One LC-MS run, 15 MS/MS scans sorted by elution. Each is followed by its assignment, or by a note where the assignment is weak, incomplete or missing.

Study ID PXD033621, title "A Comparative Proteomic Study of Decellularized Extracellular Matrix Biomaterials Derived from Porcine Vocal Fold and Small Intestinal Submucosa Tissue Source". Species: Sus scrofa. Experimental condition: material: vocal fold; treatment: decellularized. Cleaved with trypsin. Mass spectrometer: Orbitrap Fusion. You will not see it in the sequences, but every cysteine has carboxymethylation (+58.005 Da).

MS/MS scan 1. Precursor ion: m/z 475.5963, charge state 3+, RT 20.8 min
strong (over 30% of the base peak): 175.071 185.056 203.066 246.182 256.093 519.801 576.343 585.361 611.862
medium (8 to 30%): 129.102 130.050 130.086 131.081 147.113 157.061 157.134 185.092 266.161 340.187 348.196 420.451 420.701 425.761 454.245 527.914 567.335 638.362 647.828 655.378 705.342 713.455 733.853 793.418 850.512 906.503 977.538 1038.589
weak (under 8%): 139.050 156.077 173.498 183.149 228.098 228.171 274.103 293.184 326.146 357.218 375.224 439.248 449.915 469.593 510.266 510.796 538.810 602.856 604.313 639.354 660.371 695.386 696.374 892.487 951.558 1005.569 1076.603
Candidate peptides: {"DSALSTHKPIEVK": 0.99}
Calculated mass: 1423.7671 Da; Precursor mass error: -0.0 ppm; Intensity explained: 72%; Backbone bonds with an ion: 11 of 12; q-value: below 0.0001
Interpreted peaks:
| m/z | ion |
|---|---|
| 129.102 | y1-H2O+ |
| 130.086 | y1-NH3+ |
| 147.113 | y1+ |
| 175.071 | a2+ |
| 185.056 | b2-H2O+ |
| 203.066 | b2+ |
| 228.171 | y2-H2O+ |
| 246.182 | y2+ |
| 256.093 | b3-H2O+ |
| 266.161 | int HK |
| 274.103 | b3+ |
| 293.184 | y5++ |
| 326.146 | int STH |
| 340.187 | int PIE |
| 375.224 | y3+ |
| 425.761 | y7++ |
| 454.245 | int STHK |
| 469.593 | p-H2O+++ |
| 510.796 | y9-H2O++ |
| 519.801 | y9++ |
| 567.335 | y10-H2O++ |
| 576.343 | y10++ |
| 585.361 | y5+ |
| 602.856 | y11-H2O++ |
| 611.862 | y11++ |
| 655.378 | y12++ |
| 713.455 | y6+ |
| 850.512 | y7+ |
| 951.558 | y8+ |
| 1038.589 | y9+ |

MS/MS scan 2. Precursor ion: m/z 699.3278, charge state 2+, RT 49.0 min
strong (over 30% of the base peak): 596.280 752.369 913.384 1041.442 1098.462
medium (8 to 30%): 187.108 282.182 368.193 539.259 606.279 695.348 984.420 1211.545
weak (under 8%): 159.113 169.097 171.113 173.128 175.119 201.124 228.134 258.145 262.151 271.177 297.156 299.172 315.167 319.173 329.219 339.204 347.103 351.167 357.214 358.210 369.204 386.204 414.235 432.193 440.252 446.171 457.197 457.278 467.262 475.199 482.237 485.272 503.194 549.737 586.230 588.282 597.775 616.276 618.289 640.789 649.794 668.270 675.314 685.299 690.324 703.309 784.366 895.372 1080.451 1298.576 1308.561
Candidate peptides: {"VSLGGACGVGGYGSR": 0.99}
Calculated mass: 1396.6405 Da; Precursor mass error: +0.4 ppm; Intensity explained: 91%; Backbone bonds with an ion: 14 of 14; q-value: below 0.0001
Interpreted peaks:
| m/z | ion |
|---|---|
| 159.113 | a2+ |
| 169.097 | b2-H2O+ |
| 171.113 | int LG |
| 173.128 | int SL-CO |
| 175.119 | y1+ |
| 187.108 | b2+ |
| 201.124 | int SL |
| 228.134 | int LGG |
| 258.145 | int SLG |
| 262.151 | y2+ |
| 282.182 | b3-H2O+ |
| 299.172 | int LGGA |
| 315.167 | int SLGG |
| 319.173 | y3+ |
| 329.219 | a4+ |
| 339.204 | b4-H2O+ |
| 347.103 | int GGAC |
| 357.214 | b4+ |
| 414.235 | b5+ |
| 457.197 | y9++ |
| 457.278 | a6+ |
| 467.262 | b6-H2O+ |
| 482.237 | y4+ |
| 485.272 | b6+ |
| 539.259 | y5+ |
| 549.737 | y12++ |
| 596.280 | y6+ |
| 606.279 | y13++ |
| 640.789 | y14-H2O++ |
| 649.794 | y14++ |
| 675.314 | a8+ |
| 685.299 | b8-H2O+ |
| 690.324 | p-H2O++ |
| 695.348 | y7+ |
| 703.309 | b8+ |
| 752.369 | y8+ |
| 784.366 | b9-H2O+ |
| 895.372 | y9-H2O+ |
| 913.384 | y9+ |
| 984.420 | y10+ |
| 1041.442 | y11+ |
| 1080.451 | y12-H2O+ |
| 1098.462 | y12+ |
| 1211.545 | y13+ |
| 1298.576 | y14+ |

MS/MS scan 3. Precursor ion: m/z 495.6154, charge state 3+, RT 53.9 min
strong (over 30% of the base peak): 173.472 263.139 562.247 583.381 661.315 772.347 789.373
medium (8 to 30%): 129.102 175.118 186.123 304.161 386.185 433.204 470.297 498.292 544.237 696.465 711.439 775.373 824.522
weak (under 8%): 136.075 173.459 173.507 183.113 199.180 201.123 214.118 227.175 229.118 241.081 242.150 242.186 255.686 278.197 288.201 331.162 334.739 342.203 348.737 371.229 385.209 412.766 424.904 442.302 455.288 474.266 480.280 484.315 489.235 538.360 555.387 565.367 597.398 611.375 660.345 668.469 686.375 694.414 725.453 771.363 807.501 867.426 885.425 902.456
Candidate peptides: {"LKEVLLQVEEER": 0.99}
Calculated mass: 1483.8246 Da; Precursor mass error: -0.2 ppm; Intensity explained: 69%; Backbone bonds with an ion: 11 of 11; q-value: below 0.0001
Interpreted peaks:
| m/z | ion |
|---|---|
| 175.118 | y1+ |
| 199.180 | int LL-CO |
| 201.123 | int EV-CO |
| 227.175 | int LL |
| 229.118 | int EV |
| 242.150 | int LQ |
| 242.186 | b2+ |
| 304.161 | y2+ |
| 331.162 | y5++ |
| 342.203 | int EVL |
| 348.737 | b6++ |
| 371.229 | b3+ |
| 386.185 | y6-H2O++ |
| 412.766 | b7++ |
| 433.204 | y3+ |
| 442.302 | a4+ |
| 455.288 | int EVLL |
| 470.297 | b4+ |
| 544.237 | y4-H2O+ |
| 555.387 | a5+ |
| 562.247 | y4+ |
| 565.367 | b5-H2O+ |
| 583.381 | b5+ |
| 661.315 | y5+ |
| 668.469 | a6+ |
| 686.375 | y11++ |
| 696.465 | b6+ |
| 771.363 | y6-H2O+ |
| 772.347 | y6-NH3+ |
| 789.373 | y6+ |
| 807.501 | b7-NH3+ |
| 824.522 | b7+ |
| 885.425 | y7-NH3+ |
| 902.456 | y7+ |

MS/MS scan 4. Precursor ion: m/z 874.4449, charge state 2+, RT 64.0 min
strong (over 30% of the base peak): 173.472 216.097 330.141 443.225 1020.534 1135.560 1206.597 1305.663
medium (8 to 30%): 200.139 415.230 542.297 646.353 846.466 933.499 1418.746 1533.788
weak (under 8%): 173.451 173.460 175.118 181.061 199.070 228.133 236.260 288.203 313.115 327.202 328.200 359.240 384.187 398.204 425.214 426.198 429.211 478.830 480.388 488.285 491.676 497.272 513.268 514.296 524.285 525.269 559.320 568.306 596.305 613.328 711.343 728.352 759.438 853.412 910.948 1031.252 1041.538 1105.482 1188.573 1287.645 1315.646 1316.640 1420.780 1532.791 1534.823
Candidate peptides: {"SQNIVADSSSLSAEAIR": 0.99}
Calculated mass: 1746.8748 Da; Precursor mass error: +0.3 ppm; Intensity explained: 82%; Backbone bonds with an ion: 15 of 16; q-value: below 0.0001
Interpreted peaks:
| m/z | ion |
|---|---|
| 175.118 | y1+ |
| 199.070 | b2-NH3+ |
| 200.139 | int NI-CO |
| 216.097 | b2+ |
| 228.133 | int NI |
| 288.203 | y2+ |
| 313.115 | b3-NH3+ |
| 327.202 | int NIV |
| 330.141 | b3+ |
| 359.240 | y3+ |
| 415.230 | a4+ |
| 425.214 | b4-H2O+ |
| 426.198 | b4-NH3+ |
| 443.225 | b4+ |
| 488.285 | y4+ |
| 514.296 | a5+ |
| 524.285 | b5-H2O+ |
| 525.269 | b5-NH3+ |
| 542.297 | b5+ |
| 559.320 | y5+ |
| 596.305 | b6-NH3+ |
| 613.328 | b6+ |
| 646.353 | y6+ |
| 728.352 | b7+ |
| 759.438 | y7+ |
| 846.466 | y8+ |
| 933.499 | y9+ |
| 1020.534 | y10+ |
| 1135.560 | y11+ |
| 1188.573 | y12-H2O+ |
| 1206.597 | y12+ |
| 1287.645 | y13-H2O+ |
| 1305.663 | y13+ |
| 1418.746 | y14+ |
| 1532.791 | y15+ |
| 1533.788 | y15+ isotope |

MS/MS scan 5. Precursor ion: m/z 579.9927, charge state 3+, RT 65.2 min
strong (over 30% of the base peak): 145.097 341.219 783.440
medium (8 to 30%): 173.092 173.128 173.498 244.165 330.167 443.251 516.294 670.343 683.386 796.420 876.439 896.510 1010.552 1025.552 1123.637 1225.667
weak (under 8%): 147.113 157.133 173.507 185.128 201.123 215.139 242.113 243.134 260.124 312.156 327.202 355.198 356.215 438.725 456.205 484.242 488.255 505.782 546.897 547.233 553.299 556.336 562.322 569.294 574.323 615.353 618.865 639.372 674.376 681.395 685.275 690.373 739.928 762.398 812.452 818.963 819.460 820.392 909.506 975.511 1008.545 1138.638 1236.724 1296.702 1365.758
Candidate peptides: {"TASIEIITLDKPDPPK": 0.99}
Calculated mass: 1736.9560 Da; Precursor mass error: +0.1 ppm; Intensity explained: 72%; Backbone bonds with an ion: 14 of 15; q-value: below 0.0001
Interpreted peaks:
| m/z | ion |
|---|---|
| 145.097 | a2+ |
| 147.113 | y1+ |
| 173.092 | b2+ |
| 173.128 | int SI-CO |
| 201.123 | int SI |
| 215.139 | int IT |
| 242.113 | b3-H2O+ |
| 243.134 | int IE |
| 244.165 | y2+ |
| 260.124 | b3+ |
| 312.156 | int SIE-H2O |
| 330.167 | int SIE |
| 341.219 | y3+ |
| 355.198 | b4-H2O+ |
| 443.251 | int SIEI |
| 484.242 | b5-H2O+ |
| 505.782 | y9++ |
| 553.299 | y5+ |
| 562.322 | y10++ |
| 574.323 | p-NH3+++ |
| 618.865 | y11++ |
| 674.376 | y12-H2O++ |
| 681.395 | y6+ |
| 683.386 | y12++ |
| 690.373 | b13-H2O++ |
| 739.928 | y13++ |
| 783.440 | y14++ |
| 796.420 | y7+ |
| 818.963 | y15++ |
| 819.460 | y15++ isotope |
| 909.506 | y8+ |
| 1010.552 | y9+ |
| 1123.637 | y10+ |
| 1236.724 | y11+ |
| 1365.758 | y12+ |

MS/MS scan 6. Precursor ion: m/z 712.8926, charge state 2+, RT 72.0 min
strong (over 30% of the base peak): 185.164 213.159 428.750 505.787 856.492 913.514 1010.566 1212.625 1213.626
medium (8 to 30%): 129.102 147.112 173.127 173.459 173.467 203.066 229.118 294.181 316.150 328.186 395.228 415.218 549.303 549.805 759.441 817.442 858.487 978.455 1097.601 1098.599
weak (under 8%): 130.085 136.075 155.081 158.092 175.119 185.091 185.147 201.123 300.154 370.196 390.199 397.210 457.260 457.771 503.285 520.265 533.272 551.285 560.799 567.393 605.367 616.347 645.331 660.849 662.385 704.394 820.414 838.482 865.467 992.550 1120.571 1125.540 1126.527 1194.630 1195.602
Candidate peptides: {"VLDSPGPPGPITFK": 0.99}
Calculated mass: 1423.7711 Da; Precursor mass error: -0.3 ppm; Intensity explained: 79%; Backbone bonds with an ion: 11 of 13; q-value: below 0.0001
Interpreted peaks:
| m/z | ion |
|---|---|
| 129.102 | y1-H2O+ |
| 130.085 | y1-NH3+ |
| 147.112 | y1+ |
| 155.081 | int PG |
| 185.091 | int SP |
| 185.164 | a2+ |
| 201.123 | int LD-CO |
| 203.066 | int DS |
| 213.159 | b2+ |
| 229.118 | int LD |
| 294.181 | y2+ |
| 316.150 | int LDS |
| 328.186 | b3+ |
| 395.228 | y3+ |
| 397.210 | b4-H2O+ |
| 415.218 | b4+ |
| 428.750 | y8++ |
| 457.260 | y9++ |
| 505.787 | y10++ |
| 549.303 | y11++ |
| 551.285 | b6-H2O+ |
| 605.367 | y5+ |
| 662.385 | y6+ |
| 759.441 | y7+ |
| 820.414 | b9+ |
| 838.482 | y8-H2O+ |
| 856.492 | y8+ |
| 913.514 | y9+ |
| 992.550 | y10-H2O+ |
| 1010.566 | y10+ |
| 1097.601 | y11+ |
| 1098.599 | y11+ isotope |
| 1195.602 | y12-NH3+ |
| 1212.625 | y12+ |
| 1213.626 | y12+ isotope |

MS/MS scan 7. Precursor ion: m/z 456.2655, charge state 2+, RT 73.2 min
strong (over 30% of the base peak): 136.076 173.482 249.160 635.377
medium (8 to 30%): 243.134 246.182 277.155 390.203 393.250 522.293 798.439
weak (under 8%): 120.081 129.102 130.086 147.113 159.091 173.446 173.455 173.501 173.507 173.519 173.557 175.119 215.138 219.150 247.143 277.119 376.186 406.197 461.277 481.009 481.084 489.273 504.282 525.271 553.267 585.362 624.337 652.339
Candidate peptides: {"LYIEFVK": 0.99}
Calculated mass: 910.5164 Da; Precursor mass error: +0.0 ppm; Intensity explained: 65%; Backbone bonds with an ion: 6 of 6; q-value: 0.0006
Interpreted peaks:
| m/z | ion |
|---|---|
| 120.081 | imm F |
| 129.102 | y1-H2O+ |
| 130.086 | y1-NH3+ |
| 136.076 | imm Y |
| 147.113 | y1+ |
| 215.138 | int IE-CO |
| 219.150 | int FV-CO |
| 243.134 | int IE |
| 246.182 | y2+ |
| 247.143 | int FV |
| 249.160 | a2+ |
| 277.119 | int EF |
| 277.155 | b2+ |
| 376.186 | int EFV |
| 390.203 | int IEF |
| 393.250 | y3+ |
| 406.197 | int YIE |
| 489.273 | int IEFV |
| 504.282 | y4-H2O+ |
| 522.293 | y4+ |
| 553.267 | int YIEF |
| 635.377 | y5+ |
| 798.439 | y6+ |

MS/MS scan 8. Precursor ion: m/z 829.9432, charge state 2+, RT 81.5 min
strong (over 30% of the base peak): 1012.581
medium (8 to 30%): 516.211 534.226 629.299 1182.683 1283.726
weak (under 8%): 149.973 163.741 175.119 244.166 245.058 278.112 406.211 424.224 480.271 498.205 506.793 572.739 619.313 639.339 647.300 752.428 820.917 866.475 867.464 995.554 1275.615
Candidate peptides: {"CTLTGIPQTQALLNK": 0.90}
Calculated mass: 1657.8709 Da; Precursor mass error: +0.6 ppm; Intensity explained: 69%; Backbone bonds with an ion: 4 of 14; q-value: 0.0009
Interpreted peaks:
| m/z | ion |
|---|---|
| 245.058 | b2-H2O+ |
| 506.793 | y9++ |
| 516.211 | b5-H2O+ |
| 534.226 | b5+ |
| 619.313 | a6+ |
| 629.299 | b6-H2O+ |
| 647.300 | b6+ |
| 995.554 | y9-NH3+ |
| 1012.581 | y9+ |
| 1182.683 | y11+ |
| 1283.726 | y12+ |

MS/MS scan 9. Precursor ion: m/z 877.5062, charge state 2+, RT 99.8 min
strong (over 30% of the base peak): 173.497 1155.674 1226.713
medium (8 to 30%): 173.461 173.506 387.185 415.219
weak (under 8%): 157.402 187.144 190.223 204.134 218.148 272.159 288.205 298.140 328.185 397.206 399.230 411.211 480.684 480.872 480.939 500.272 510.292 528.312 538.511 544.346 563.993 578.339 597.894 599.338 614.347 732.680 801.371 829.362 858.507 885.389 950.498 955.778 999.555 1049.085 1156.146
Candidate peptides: {"LVDSLAPSITNVLVQGK": 0.90}
Calculated mass: 1752.9985 Da; Precursor mass error: -0.4 ppm; Intensity explained: 50%; Backbone bonds with an ion: 7 of 16; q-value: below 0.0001
Interpreted peaks:
| m/z | ion |
|---|---|
| 204.134 | y2+ |
| 272.159 | int SLA |
| 328.185 | b3+ |
| 387.185 | int DSLA |
| 397.206 | b4-H2O+ |
| 415.219 | b4+ |
| 510.292 | b5-H2O+ |
| 544.346 | y5+ |
| 578.339 | y11++ |
| 599.338 | b6+ |
| 858.507 | y8+ |
| 1155.674 | y11+ |
| 1226.713 | y12+ |

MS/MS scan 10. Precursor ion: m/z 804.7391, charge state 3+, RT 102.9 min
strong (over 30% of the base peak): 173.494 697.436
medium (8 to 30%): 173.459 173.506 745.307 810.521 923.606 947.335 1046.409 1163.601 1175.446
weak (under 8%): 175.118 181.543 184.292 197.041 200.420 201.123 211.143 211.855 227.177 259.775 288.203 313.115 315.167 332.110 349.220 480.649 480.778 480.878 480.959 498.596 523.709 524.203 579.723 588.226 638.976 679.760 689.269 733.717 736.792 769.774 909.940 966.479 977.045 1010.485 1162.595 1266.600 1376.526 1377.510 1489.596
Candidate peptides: {"DRENDSDDVESNLLLPAGIALR": 0.90}
Calculated mass: 2411.1928 Da; Precursor mass error: +1.1 ppm; Intensity explained: 50%; Backbone bonds with an ion: 9 of 21; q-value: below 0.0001
Interpreted peaks:
| m/z | ion |
|---|---|
| 175.118 | y1+ |
| 211.143 | int LP |
| 227.177 | int LL |
| 288.203 | y2+ |
| 315.167 | int SNL |
| 349.220 | y7++ |
| 523.709 | b9++ |
| 588.226 | b10++ |
| 679.760 | b12-H2O++ |
| 697.436 | y7+ |
| 736.792 | b13-NH3++ |
| 745.307 | b13++ |
| 810.521 | y8+ |
| 923.606 | y9+ |
| 947.335 | b8+ |
| 1046.409 | b9+ |
| 1175.446 | b10+ |
| 1376.526 | b12+ |
| 1489.596 | b13+ |

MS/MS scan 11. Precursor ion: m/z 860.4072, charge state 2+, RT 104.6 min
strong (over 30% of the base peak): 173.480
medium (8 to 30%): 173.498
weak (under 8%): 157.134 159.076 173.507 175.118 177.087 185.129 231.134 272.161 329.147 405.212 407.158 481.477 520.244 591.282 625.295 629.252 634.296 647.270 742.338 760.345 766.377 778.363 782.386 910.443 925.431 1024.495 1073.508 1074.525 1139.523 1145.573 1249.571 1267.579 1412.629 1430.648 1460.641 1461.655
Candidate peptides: {"SASTSGSSIFVDAGYLAS": 0.90}
Calculated mass: 1718.7999 Da; Precursor mass error: -0.0 ppm; Intensity explained: 14%; Backbone bonds with an ion: 8 of 17; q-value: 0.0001
Interpreted peaks:
| m/z | ion |
|---|---|
| 159.076 | b2+ |
| 177.087 | y2+ |
| 272.161 | y3-H2O+ |
| 329.147 | b4-H2O+ |
| 647.270 | b8-H2O+ |
| 760.345 | b9-H2O+ |
| 778.363 | b9+ |
| 925.431 | b10+ |
| 1024.495 | b11+ |
| 1139.523 | b12+ |
| 1249.571 | b14-H2O+ |
| 1267.579 | b14+ |
| 1412.629 | b15-H2O+ |
| 1430.648 | b15+ |

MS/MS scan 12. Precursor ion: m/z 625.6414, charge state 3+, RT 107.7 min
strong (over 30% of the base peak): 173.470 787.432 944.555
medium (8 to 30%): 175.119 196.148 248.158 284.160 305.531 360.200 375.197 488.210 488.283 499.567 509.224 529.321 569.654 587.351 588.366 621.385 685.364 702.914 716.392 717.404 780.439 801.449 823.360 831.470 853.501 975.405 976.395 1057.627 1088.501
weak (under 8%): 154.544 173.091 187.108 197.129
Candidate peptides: {"WLVM[Oxidation]CNPGLAEVIAER": 0.90}
Calculated mass: 1873.9066 Da; Precursor mass error: -2.3 ppm; Intensity explained: 26%; Backbone bonds with an ion: 7 of 15; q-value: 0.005
Interpreted peaks:
| m/z | ion |
|---|---|
| 175.119 | y1+ |
| 375.197 | y3+ |
| 488.283 | y4+ |
| 587.351 | y5+ |
| 716.392 | y6+ |
| 787.432 | y7+ |
| 975.405 | b8+ |

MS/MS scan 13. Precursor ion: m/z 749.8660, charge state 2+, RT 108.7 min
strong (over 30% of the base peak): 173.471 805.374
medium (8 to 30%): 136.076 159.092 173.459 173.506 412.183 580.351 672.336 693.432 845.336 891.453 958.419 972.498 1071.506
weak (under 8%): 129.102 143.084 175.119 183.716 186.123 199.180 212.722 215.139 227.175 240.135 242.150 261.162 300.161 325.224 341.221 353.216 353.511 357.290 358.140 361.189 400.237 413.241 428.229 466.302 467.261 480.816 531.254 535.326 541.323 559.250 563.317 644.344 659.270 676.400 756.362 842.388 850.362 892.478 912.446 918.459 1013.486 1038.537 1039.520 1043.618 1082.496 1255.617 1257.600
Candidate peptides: {"GALWILGEYCSTK": 0.90}
Calculated mass: 1497.7174 Da; Precursor mass error: +0.1 ppm; Intensity explained: 22%; Backbone bonds with an ion: 5 of 12; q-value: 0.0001
Interpreted peaks:
| m/z | ion |
|---|---|
| 129.102 | y1-H2O+ |
| 136.076 | imm Y |
| 159.092 | imm W |
| 242.150 | b3+ |
| 400.237 | a4+ |
| 413.241 | int ILGE |
| 428.229 | b4+ |
| 659.270 | y5+ |
| 845.336 | y7+ |
| 958.419 | y8+ |
| 1071.506 | y9+ |

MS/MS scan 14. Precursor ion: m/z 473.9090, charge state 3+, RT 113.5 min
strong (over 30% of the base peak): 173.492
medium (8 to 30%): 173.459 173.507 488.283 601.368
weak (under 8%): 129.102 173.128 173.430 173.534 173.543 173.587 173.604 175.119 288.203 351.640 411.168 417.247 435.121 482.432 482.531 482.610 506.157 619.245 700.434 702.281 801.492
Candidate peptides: {"CADSALTVLAELR": 0.99}
Calculated mass: 1418.7075 Da; Precursor mass error: -1.7 ppm; Intensity explained: 25%; Backbone bonds with an ion: 9 of 12; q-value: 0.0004
Interpreted peaks:
| m/z | ion |
|---|---|
| 175.119 | y1+ |
| 288.203 | y2+ |
| 417.247 | y3+ |
| 435.121 | b4+ |
| 488.283 | y4+ |
| 506.157 | b5+ |
| 601.368 | y5+ |
| 619.245 | b6+ |
| 700.434 | y6+ |
| 702.281 | b7-H2O+ |
| 801.492 | y7+ |

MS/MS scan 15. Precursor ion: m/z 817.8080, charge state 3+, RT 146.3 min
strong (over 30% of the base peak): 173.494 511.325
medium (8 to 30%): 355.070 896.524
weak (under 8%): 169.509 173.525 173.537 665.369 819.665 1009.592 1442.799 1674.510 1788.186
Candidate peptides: {"KSSGLDLSLVTDLLLGQSLPPLGK": 0.60}
Interpreted peaks:
| m/z | ion |
|---|---|
| 511.325 | y5+ |
| 665.369 | b13++ |
| 896.524 | y9+ |
| 1009.592 | y10+ |
| 1442.799 | b14+ |